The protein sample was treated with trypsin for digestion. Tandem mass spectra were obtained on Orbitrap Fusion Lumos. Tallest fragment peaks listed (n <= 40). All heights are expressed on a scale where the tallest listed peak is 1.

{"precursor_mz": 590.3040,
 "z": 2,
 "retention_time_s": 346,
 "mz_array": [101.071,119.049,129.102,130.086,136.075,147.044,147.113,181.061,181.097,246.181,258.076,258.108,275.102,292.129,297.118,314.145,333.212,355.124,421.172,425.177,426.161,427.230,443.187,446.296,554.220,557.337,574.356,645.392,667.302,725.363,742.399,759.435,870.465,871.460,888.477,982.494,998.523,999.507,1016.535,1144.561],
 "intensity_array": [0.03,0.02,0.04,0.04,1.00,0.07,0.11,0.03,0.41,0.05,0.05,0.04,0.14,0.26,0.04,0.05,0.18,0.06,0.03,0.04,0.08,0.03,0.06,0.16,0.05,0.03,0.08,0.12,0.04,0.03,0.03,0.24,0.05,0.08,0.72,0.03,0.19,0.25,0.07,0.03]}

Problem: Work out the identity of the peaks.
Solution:
* 147.11 = y1
* 246.18 = y2
* 333.21 = y3
* 446.30 = y4
* 574.36 = y5
* 645.39 = y6
* 759.44 = y7
* 888.48 = y8
* 1016.54 = y9
* 292.13 = b2
* 421.17 = b3
* 129.10 = y1-H2O
* 130.09 = y1-NH3
* 870.47 = y8-H2O
* 998.52 = y9-H2O
* 999.51 = y9-NH3
* 275.10 = b2-NH3
* 258.11 = int. QE
* 314.15 = int. NAQ
* 427.23 = int. NAQL
* 443.19 = int. QENA
* 101.07 = Q immonium
* 136.08 = Y immonium

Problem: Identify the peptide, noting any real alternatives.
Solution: YQENAQLSVK
Confidence: almost certain